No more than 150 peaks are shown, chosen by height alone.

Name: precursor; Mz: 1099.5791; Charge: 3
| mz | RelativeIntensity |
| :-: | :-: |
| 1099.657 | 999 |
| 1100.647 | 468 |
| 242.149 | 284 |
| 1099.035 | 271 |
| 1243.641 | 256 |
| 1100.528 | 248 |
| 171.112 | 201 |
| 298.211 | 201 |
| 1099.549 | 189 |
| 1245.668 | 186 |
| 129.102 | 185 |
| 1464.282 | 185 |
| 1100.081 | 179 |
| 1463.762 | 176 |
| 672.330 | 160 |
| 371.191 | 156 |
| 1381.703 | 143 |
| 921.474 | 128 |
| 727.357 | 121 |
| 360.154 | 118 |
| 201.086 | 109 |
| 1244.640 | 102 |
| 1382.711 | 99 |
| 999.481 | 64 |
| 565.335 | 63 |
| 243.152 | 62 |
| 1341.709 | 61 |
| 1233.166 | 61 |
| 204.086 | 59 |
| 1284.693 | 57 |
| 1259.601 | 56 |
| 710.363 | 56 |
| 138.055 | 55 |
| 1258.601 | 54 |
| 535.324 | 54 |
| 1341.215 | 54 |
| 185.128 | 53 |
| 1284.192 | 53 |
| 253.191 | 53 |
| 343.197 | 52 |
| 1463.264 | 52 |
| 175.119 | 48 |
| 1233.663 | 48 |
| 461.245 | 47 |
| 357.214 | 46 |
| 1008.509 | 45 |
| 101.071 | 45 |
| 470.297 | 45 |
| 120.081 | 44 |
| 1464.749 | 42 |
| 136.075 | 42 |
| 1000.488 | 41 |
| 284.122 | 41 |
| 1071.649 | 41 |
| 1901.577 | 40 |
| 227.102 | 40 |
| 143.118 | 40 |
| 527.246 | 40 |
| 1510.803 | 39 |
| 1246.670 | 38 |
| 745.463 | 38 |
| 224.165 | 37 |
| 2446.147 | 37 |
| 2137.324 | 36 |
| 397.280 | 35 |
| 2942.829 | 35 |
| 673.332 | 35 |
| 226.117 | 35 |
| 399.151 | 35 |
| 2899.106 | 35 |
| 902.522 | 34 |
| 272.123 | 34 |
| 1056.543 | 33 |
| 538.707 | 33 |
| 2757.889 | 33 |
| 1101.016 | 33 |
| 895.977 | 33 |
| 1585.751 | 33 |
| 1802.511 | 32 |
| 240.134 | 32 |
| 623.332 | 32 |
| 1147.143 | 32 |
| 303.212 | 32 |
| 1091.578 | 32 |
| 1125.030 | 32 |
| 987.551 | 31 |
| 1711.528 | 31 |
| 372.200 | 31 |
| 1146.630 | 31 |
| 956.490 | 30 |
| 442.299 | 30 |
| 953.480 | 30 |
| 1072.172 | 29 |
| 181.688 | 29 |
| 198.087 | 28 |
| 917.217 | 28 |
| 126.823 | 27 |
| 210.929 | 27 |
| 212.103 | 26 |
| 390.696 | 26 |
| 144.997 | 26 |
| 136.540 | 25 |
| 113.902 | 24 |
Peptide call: VAAEPFDTSSGSVQLIAIKPTALPMVPPTSDR isolated at M+1
Reliability: very likely, 85%
Also possible: something unlisted - long shot, 15%
Modifications: none; Monoisotopic mass: 3294.7170 Da; Matched intensity: 28%; Species: Homo sapiens; Precursor neutral mass: 3295.715 Da (M+1 peak); Residues the ladder does not order: V1-A2, P5-F6, D7-T8, S9-K19, P20-L23, P24-V26, P27-D31
Peaks accounted for: 175.119 is y1 +R; 672.330 is y6; 999.481 is y9 +PMV; 1381.703 is y13; 1233.166 is y24(2+); 1341.215 is y26(2+) +DT; 1463.264 is y28(2+) +PF; 171.112 is b2 +VA; 242.149 is b3 +A; 371.191 is b4 +E; 360.154 is y3-NH3; 1585.751 is b16-NH3; 143.118 is a2; 343.197 is a4; 272.123 is internal AAE; 298.211 is internal LIA; 101.071 is imm(Q); 120.081 is imm(F); 243.152 is b3+i; 673.332 is y6+i; 1000.488 is y9+i; 1233.663 is y24(2+)+i; 1341.709 is y26(2+)+i; 1382.711 is y13+i; 1463.762 is y28(2+)+i

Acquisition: organism=Homo sapiens. Digested with trypsin. The fragmentation method was HCD.